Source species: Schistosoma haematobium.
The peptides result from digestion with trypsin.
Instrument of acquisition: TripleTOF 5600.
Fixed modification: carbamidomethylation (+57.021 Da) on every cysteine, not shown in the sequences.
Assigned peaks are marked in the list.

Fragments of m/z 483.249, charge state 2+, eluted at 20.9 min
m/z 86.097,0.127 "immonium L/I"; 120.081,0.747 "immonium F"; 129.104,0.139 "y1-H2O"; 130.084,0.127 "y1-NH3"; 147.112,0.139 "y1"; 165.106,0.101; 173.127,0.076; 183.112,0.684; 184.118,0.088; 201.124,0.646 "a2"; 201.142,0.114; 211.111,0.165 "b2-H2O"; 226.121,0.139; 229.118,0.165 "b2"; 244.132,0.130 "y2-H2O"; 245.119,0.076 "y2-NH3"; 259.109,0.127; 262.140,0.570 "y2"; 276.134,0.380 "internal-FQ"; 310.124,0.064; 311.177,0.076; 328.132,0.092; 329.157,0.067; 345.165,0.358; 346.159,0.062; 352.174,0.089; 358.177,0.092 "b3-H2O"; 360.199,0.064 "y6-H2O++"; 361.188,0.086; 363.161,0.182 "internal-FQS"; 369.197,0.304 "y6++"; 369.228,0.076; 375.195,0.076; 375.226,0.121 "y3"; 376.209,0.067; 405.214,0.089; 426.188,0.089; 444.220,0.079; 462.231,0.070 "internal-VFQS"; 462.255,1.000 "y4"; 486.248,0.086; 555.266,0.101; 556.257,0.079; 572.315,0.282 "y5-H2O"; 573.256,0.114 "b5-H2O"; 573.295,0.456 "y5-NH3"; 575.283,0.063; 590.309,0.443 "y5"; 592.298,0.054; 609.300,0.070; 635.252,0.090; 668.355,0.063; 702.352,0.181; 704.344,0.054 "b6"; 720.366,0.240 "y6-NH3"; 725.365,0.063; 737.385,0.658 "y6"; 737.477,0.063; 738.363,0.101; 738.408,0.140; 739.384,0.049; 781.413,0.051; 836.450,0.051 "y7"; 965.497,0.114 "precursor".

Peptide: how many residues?
8 residues long.

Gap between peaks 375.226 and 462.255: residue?
Taking the difference yields 87.029, in agreement with serine (S), residue mass 87.032.

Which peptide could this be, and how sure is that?
#1 EVFQSIDK: 99%

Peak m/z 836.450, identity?
The annotation at m/z 836.450 is y7, which stands for the last 7 residues (VFQSIDK), charge 1+.

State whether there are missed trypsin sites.
No, none.